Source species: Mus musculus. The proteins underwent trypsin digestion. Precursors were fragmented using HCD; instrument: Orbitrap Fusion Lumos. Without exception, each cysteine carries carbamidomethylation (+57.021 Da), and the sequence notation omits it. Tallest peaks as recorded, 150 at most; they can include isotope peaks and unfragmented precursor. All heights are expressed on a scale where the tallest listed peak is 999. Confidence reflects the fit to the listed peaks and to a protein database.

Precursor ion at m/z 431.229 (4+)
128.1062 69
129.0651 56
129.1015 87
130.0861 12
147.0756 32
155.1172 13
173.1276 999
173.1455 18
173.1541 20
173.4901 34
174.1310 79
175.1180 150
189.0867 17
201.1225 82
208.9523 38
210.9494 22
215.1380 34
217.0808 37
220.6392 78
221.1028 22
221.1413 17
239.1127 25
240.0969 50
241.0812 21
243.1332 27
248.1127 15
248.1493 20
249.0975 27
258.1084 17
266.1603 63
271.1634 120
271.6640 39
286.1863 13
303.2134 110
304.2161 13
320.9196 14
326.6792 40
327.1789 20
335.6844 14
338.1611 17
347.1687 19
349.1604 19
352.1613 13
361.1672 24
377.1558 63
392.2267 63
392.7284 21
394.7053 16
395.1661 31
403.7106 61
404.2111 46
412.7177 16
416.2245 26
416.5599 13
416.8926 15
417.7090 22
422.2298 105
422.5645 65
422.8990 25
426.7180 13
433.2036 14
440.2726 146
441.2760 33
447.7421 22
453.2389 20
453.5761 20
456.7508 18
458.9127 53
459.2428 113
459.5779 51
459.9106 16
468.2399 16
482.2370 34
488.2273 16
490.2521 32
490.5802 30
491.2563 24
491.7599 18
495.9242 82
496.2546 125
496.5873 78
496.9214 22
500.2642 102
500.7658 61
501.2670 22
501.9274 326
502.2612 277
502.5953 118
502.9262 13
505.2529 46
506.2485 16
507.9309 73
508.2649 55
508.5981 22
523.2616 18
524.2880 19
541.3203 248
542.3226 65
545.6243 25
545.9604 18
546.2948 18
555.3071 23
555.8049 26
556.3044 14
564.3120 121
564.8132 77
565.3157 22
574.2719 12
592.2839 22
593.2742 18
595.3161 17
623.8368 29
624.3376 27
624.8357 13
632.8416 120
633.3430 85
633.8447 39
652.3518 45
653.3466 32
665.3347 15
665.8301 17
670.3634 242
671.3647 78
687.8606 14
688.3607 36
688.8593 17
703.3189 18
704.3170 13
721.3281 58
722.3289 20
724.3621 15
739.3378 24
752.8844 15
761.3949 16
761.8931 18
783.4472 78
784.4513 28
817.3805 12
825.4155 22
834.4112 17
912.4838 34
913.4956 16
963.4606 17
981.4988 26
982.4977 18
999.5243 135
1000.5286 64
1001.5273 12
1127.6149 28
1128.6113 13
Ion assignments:
* 175.1180 = y1
* 303.2134 = y2
* 440.2726 = y3
* 220.6392 = y3(2+)
* 541.3203 = y4
* 271.1634 = y4(2+)
* 670.3634 = y5
* 335.6844 = y5(2+)
* 783.4472 = y6
* 392.2267 = y6(2+)
* 912.4838 = y7
* 456.7508 = y7(2+)
* 999.5243 = y8
* 500.2642 = y8(2+)
* 1127.6149 = y9
* 564.3120 = y9(2+)
* 632.8416 = y10(2+)
* 422.2298 = y10(3+)
* 761.3949 = y12(2+)
* 507.9309 = y12(3+)
* 545.6243 = y13(3+)
* 201.1225 = b2
* 286.1863 = y2-NH3
* 524.2880 = y4-NH3
* 652.3518 = y5-H2O
* 326.6792 = y5-H2O(2+)
* 447.7421 = y7-H2O(2+)
* 555.3071 = y9-H2O(2+)
* 623.8368 = y10-H2O(2+)
* 687.8606 = y11-H2O(2+)
* 688.3607 = y11-NH3(2+)
* 752.8844 = y12-NH3(2+)
* 173.1276 = a2
* 189.0867 = internal-SE-CO
* 215.1380 = internal-IE-CO
* 217.0808 = internal-SE
* 221.1028 = internal-TH-H2O
* 239.1127 = internal-TH
* 240.0969 = internal-EQ-H2O
* 243.1332 = internal-IE
* 258.1084 = internal-EQ
* 266.1603 = internal-HK
* 377.1558 = internal-EQH-H2O
* 395.1661 = internal-EQH
* 482.2370 = internal-HKSE
* 496.2546 = internal-ETHK
* 523.2616 = internal-EQHK
* 221.1413 = y3(2+) isotope
* 271.6640 = y4(2+) isotope
* 304.2161 = y2 isotope
* 327.1789 = y5-H2O(2+) isotope
* 392.7284 = y6(2+) isotope
* 422.5645 = y10(3+) isotope
* 422.8990 = y10(3+) 2nd isotope
* 441.2760 = y3 isotope
* 500.7658 = y8(2+) isotope
* 501.2670 = y8(2+) 2nd isotope
* 508.2649 = y12(3+) isotope
* 508.5981 = y12(3+) 2nd isotope
* 542.3226 = y4 isotope
* 545.9604 = y13(3+) isotope
* 546.2948 = y13(3+) 2nd isotope
* 555.8049 = y9-H2O(2+) isotope
* 556.3044 = y9-H2O(2+) 2nd isotope
* 564.8132 = y9(2+) isotope
* 565.3157 = y9(2+) 2nd isotope
* 624.3376 = y10-H2O(2+) isotope
* 624.8357 = y10-H2O(2+) 2nd isotope
* 633.3430 = y10(2+) isotope
* 633.8447 = y10(2+) 2nd isotope
* 671.3647 = y5 isotope
* 688.8593 = y11-NH3(2+) isotope
* 761.8931 = y12(2+) isotope
* 784.4513 = y6 isotope
* 1000.5286 = y8 isotope
* 1001.5273 = y8 2nd isotope
* 1128.6113 = y9 isotope
Peptide candidates:
#1 SIEQHKSEIETHKR (almost certain)
Mods: none | Elemental formula: C72H120N24O25 | Theoretical neutral mass: 1720.8856 Da | Matched intensity: 65% | Bonds covered: 12 of 13 | Protein match: Interferon-induced very large GTPase 1 (Gvin1, Q80SU7) | Residues: 1305-1318 | Species: Mus musculus | Neutral mass: 1720.887 Da | Order taken from the database: E3-Q4